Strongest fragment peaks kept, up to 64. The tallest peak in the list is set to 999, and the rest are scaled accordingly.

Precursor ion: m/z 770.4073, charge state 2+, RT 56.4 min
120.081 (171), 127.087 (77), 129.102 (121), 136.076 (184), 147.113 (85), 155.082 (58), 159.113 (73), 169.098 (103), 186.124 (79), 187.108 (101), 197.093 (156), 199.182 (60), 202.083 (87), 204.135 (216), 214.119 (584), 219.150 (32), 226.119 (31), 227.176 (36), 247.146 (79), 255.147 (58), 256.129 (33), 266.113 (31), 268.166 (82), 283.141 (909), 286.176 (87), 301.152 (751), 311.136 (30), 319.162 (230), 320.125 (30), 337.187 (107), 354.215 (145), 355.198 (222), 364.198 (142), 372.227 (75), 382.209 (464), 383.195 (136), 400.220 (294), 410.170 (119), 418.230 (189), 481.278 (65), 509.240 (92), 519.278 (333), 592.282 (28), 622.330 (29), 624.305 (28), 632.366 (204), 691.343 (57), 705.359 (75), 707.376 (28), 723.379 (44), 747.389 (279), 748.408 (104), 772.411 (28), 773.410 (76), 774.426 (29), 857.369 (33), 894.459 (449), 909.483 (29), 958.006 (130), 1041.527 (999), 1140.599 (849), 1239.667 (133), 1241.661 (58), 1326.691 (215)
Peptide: VNSVVFFDITVDGK 99%
Neutral mass: 1538.800 Da | Order not fixed by the main ion series: V1-N2
Marked peaks: 120.081 = Imm-F, 129.102 = y1-H2O+, 147.113 = y1+, 186.124 = a2+, 187.108 = y2-NH3+, 197.093 = b2-NH3+, 202.083 = NS internal, 204.135 = y2+, 214.119 = b2+, 219.150 = VF-CO internal, 247.146 = VF internal, 268.166 = SVV-H2O internal, 283.141 = b3-H2O+, 286.176 = SVV internal, 301.152 = b3+, 319.162 = y3+, 372.227 = a4+, 382.209 = b4-H2O+, 383.195 = b4-NH3+, 400.220 = b4+, 410.170 = FFD internal, 418.230 = y4+, 481.278 = b5-H2O+, 509.240 = VFFD internal, 519.278 = y5+, 632.366 = y6+, 747.389 = y7+, 894.459 = y8+, 1041.527 = y9+, 1140.599 = y10+, 1239.667 = y11+, 1326.691 = y12+

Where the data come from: The specimen is from Homo sapiens. Enzyme used for proteolysis: trypsin. The experiment used HCD for fragmentation.